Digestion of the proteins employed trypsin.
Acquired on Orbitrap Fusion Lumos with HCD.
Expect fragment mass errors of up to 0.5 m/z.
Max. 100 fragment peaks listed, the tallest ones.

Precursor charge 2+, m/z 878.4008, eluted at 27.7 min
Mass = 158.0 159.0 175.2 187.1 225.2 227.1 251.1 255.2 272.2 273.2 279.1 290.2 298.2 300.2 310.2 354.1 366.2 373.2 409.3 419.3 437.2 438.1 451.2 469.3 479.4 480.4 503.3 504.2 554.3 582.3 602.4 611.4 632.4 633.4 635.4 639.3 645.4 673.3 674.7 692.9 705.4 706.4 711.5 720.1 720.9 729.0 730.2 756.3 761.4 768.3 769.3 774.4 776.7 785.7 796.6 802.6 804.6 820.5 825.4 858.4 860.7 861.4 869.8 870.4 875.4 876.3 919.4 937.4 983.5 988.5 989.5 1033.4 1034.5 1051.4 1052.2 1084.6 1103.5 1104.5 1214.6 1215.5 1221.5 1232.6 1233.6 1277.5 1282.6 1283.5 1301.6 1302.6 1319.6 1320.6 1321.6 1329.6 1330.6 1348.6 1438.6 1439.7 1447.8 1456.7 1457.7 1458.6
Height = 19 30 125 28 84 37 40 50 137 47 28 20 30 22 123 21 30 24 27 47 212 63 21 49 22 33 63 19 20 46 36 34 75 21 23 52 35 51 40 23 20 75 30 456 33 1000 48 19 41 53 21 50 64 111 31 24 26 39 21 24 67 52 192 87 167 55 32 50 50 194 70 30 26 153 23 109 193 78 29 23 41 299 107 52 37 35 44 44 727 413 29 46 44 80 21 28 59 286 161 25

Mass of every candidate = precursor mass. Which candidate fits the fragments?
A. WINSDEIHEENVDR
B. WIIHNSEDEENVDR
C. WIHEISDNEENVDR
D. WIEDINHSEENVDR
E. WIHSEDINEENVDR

Answer: E (WIHSEDINEENVDR).

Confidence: 99%
Labelled peaks: 729.0 (y12(2+)); 1319.6 (y11); 720.1 (y12-18(2+)); 1320.6 (y11 isotope); 1232.6 (y10); 1456.7 (y12); 437.2 (b3); 988.5 (y8); 1103.5 (y9); 875.4 (y7); 1457.7 (y12 isotope); 272.2 (a2 or y2-18); 175.2 (y1); 785.7 (y13(2+)); 1233.6 (y10 isotope); 1104.5 (y9 isotope); 632.4 (y5); 989.5 (y8 isotope); 438.1 (b3 isotope); 503.3 (y4); 876.3 (y7 isotope); 419.3 (b3-18); 1301.6 (y11-18); 761.4 (y6); 1214.6 (y10-18); 1439.7 (y12-17); 409.3 (a3); 858.4 (y7-17); 635.4 (b5-18); 300.2 (b2); 633.4 (y5 isotope); 290.2 (y2); 158.0 (y1-17); 504.2 (y4 isotope)